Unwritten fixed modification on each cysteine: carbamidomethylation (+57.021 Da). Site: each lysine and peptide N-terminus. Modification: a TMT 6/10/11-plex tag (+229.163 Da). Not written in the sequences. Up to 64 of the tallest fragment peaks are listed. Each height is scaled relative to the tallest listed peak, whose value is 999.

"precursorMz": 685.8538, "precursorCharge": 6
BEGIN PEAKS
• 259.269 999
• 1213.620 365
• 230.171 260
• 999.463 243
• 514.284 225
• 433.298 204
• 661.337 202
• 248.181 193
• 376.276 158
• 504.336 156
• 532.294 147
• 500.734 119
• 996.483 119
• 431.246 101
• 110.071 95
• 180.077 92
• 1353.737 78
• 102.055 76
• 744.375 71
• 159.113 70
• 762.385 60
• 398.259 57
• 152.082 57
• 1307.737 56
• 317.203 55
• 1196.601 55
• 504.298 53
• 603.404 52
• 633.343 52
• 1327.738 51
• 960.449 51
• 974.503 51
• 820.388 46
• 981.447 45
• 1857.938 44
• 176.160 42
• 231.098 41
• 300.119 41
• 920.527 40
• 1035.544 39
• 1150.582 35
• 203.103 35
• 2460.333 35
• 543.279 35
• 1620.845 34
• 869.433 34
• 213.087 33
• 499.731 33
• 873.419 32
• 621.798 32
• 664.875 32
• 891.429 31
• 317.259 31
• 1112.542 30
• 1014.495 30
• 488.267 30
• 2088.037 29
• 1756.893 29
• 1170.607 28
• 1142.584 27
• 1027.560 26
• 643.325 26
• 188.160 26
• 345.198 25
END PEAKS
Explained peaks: 230.17: tag ion, 514.28: b3-H2O, 433.30: y2, 661.34: b4, 376.28: y1, 504.34: y3, 532.29: b3, 431.25: b2, 110.07: imm. H, 102.06: imm. E, 744.38: b5-H2O, 762.39: b5, 317.20: b1, 504.30: a3, 603.40: y4, 633.34: a4, 960.45: b7-H2O, 920.53: y7, 1150.58: y9, 2460.33: y16, 873.42: b6-H2O, 891.43: b6, 643.33: b4-H2O
Peptide call: SNTETESVNTETQTHNKENKN[Deamidated]DTTDVAGK (confidence 0.85)
Chemical formula: C158[13C]16H285N43[15N]4O66
Monoisotopic mass: 4109.0808 Da
Precursor mass error: -0.4 ppm
Backbone bonds with an ion: 13 of 28
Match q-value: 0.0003
Source protein: Uncharacterized protein YozQ (yozQ, Q7WY68)
Residues the ladder does not order: S7-Q13, T14-K20, N21-D22, T23-D25

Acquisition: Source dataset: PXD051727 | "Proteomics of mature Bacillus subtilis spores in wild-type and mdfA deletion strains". Sample species: Bacillus subtilis PY79. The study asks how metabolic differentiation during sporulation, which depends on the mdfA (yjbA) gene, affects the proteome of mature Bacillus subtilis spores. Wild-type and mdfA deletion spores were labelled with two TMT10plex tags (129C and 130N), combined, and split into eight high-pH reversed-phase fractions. Conditions of this sample: strain: PY79; material: mature spores; extract: high pH reversed-phase peptide fraction; fraction: 2. The protein sample was treated with trypsin for digestion. Which instrument? Orbitrap Fusion.